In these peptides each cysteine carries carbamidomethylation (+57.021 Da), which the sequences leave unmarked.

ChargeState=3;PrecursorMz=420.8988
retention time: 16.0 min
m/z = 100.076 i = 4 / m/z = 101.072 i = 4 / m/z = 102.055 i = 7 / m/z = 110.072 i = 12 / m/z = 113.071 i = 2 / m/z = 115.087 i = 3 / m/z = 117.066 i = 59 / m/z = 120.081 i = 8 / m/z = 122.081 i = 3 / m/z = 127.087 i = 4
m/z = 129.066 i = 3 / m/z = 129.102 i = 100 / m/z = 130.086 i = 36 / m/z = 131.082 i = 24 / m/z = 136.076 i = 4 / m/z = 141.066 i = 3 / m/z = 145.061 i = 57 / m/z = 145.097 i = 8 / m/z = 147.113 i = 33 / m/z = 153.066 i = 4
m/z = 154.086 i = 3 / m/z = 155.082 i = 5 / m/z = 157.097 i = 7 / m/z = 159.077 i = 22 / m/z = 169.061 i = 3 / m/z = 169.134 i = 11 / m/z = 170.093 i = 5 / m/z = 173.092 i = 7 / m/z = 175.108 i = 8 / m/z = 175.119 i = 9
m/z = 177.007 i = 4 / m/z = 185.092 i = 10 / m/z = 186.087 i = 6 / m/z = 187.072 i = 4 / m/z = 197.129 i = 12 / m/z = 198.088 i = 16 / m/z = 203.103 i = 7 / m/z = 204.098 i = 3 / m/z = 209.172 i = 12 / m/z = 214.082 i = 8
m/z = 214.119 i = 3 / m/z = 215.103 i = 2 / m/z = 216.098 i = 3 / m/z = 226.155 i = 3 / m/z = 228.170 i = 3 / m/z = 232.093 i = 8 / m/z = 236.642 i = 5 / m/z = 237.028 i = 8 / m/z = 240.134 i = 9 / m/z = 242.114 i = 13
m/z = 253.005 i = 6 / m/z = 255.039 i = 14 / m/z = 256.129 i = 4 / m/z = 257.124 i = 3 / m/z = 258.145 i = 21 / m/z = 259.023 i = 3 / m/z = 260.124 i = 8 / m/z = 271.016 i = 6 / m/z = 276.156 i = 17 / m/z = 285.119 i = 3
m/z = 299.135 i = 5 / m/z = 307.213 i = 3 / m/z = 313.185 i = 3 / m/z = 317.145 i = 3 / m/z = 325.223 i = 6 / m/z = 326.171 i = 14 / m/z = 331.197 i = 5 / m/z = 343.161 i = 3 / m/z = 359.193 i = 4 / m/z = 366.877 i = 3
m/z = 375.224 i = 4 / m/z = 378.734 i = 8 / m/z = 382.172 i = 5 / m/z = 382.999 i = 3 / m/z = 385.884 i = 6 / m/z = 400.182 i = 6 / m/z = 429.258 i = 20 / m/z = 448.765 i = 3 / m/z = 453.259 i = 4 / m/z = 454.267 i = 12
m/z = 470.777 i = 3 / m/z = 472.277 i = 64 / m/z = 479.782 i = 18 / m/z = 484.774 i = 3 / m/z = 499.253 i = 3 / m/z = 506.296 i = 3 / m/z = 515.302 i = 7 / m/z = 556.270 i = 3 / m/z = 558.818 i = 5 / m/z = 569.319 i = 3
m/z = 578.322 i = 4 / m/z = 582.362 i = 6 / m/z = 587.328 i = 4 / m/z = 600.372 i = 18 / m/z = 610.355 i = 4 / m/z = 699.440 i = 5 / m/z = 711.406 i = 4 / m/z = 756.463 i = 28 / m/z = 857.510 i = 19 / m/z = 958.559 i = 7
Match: SGSATTGVKPVEK, 99%
Formula: C53H93N15O20; Calculated mass: 1259.6721 Da; Explained intensity: 78%; Bond coverage: 12 of 12; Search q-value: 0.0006; Precursor neutral mass: 1259.675 Da
Fragment annotation: 102.055 is E immonium | 117.066 is a2 | 129.102 is y1-18 | 130.086 is y1-17 | 131.082 is internal-SA-28 | 141.066 is internal-SA-18 | 145.061 is b2 | 145.097 is internal-AT-28 | 147.113 is y1 | 155.082 is internal-AT-18 | 157.097 is internal-GV | 159.077 is internal-SA | 169.134 is internal-PV-28 | 173.092 is internal-AT | 175.108 is internal-TT-28 | 185.092 is internal-TT-18 | 197.129 is internal-PV | 198.088 is internal-GSA-18 | 203.103 is internal-TT | 204.098 is a3 | 214.082 is b3-18 | 216.098 is internal-GSA | 226.155 is internal-KP | 228.170 is internal-VK | 232.093 is b3 | 236.642 is y4(2+) | 242.114 is internal-SAT-18 | 258.145 is y2-18 | 260.124 is internal-SAT | 276.156 is y2 | 285.119 is b4-18 | 317.145 is internal-GSAT | 325.223 is internal-VKP | 326.171 is internal-PVE | 359.193 is internal-TTGV | 375.224 is y3 | 378.734 is y7(2+) | 429.258 is y8(2+) | 454.267 is y4-18 | 470.777 is y9-18(2+) | 472.277 is y4 | 479.782 is y9(2+) | 506.296 is y10-18(2+) | 515.302 is y10(2+) | 558.818 is y11(2+) | 578.322 is y12-18(2+) | 582.362 is y5-18 | 587.328 is y12(2+) | 600.372 is y5 | 699.440 is y6 | 756.463 is y7 | 857.510 is y8 | 958.559 is y9

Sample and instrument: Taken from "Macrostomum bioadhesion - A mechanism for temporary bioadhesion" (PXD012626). The sample derives from Macrostomum lignano. Recorded for this sample: strain: DV1. Cleaved with trypsin. Which instrument and fragmentation? Q Exactive and HCD.